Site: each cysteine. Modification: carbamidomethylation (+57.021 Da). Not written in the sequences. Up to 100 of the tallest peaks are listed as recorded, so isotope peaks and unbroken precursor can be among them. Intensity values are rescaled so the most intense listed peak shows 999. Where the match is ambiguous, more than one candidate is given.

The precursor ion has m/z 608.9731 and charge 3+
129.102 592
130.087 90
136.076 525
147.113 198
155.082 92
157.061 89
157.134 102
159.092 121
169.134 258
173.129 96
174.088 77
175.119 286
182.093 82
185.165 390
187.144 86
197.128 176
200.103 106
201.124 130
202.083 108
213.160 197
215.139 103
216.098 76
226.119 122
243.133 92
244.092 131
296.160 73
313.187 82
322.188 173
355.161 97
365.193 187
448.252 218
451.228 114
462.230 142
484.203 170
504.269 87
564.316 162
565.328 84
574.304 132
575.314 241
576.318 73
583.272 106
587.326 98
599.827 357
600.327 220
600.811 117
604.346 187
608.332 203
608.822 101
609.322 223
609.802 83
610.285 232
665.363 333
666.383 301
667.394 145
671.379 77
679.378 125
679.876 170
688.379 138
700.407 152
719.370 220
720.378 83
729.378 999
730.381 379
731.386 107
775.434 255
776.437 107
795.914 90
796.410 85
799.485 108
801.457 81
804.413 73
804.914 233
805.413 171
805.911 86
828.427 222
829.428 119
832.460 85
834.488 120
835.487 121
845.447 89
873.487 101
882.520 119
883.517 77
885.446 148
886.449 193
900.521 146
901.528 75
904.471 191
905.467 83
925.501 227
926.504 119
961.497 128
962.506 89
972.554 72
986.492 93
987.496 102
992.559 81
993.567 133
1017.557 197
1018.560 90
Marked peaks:
y1: 175.119
y4: 448.252
y6: 604.346
y7: 719.370
y8: 832.460
y9: 961.497
b2: 202.083
a2: 174.088
imm Y: 136.076
y7 13C: 720.378
y9 13C: 962.506
Best hit: NSEELYKEIDGVATTR (0.90)
Modifications: none
Chemical formula: C77H125N21O30
Monoisotopic mass: 1823.8901 Da
Mass error: +4.0 ppm
Share of listed intensity explained: 13%
Cleavages seen: 7 of 15
Protein match: Receptor-type tyrosine-protein phosphatase delta (PTPRD, P23468)
Location: 362-377
Species: Homo sapiens
Residues the ladder does not order: N1-S2, E3-K7, G11-V12, A13-T15
Likely co-fragmented peptide: VLMKDIVTPVPQEEVK, charge 3, m/z 609.01; its peaks: y1 147.113, b2 213.160, y4 504.269, b5 587.326, b6 700.407, y6 729.378, b8 900.521, y8 925.501

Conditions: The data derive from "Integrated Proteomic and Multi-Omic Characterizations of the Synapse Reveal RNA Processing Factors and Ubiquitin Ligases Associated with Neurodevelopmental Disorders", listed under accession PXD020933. The study's record names Homo sapiens and Mus musculus. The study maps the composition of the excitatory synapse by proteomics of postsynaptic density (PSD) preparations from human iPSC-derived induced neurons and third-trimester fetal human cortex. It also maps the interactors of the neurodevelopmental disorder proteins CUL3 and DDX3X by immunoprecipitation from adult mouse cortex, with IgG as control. Experimental condition: strain: hiPSC-derived induced neurons; material: induced neurons; time: 3 weeks; extract: postsynaptic density fraction. The enzyme used for digestion was trypsin. Instrument = Q Exactive; fragmentation = HCD.